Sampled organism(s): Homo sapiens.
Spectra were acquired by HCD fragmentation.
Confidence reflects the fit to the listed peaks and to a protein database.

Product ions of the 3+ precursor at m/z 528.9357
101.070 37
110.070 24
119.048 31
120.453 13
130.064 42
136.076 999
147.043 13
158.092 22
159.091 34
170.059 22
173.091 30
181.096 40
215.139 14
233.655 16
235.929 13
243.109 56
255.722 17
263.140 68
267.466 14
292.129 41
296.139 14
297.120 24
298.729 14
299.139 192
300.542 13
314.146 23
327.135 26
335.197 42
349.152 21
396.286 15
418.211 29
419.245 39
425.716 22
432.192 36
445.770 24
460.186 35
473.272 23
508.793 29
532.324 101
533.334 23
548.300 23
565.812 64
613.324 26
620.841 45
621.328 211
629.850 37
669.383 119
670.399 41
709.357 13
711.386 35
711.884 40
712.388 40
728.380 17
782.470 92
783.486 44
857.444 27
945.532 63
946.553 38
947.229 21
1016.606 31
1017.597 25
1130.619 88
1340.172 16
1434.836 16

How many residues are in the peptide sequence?
Residues: 12.

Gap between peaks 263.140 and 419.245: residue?
A gap of 156.105 fits arginine (R), residue mass 156.101.

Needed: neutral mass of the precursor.
1583.785 Da, calculated as (m/z − 1.00728) × 3.

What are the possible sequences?
YYQNAYLHLRPF [confident, 99%]

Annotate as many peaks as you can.
y(2) 263.14, y(3) 419.25, y(4) 532.32, y(5) 669.38, y(5)^2+ 335.20, y(6) 782.47, y(7) 945.53, y(7)^2+ 473.27, y(8)^2+ 508.79, y(9) 1130.62, y(9)^2+ 565.81, y(10)^2+ 629.85, b(2) 327.14, y(10)-NH3^2+ 621.33, a(2) 299.14, int QN 243.11, int YQ 292.13, int QNA 314.15, int NAY 349.15, immonium Q 101.07, immonium H 110.07, immonium Y 136.08

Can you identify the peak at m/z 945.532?
At m/z 945.532 the ion is y(7), which denotes the last 7 residues (YLHLRPF), charge 1+.

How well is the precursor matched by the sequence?
Expected m/z 528.9368; deviation -2.0 ppm.

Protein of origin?
Alpha-2-macroglobulin-like protein 1 (A2ML1, A8K2U0), residues 434 to 445.

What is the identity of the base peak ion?
Ion immonium Y is the peak at m/z 136.076: the immonium ion of tyrosine.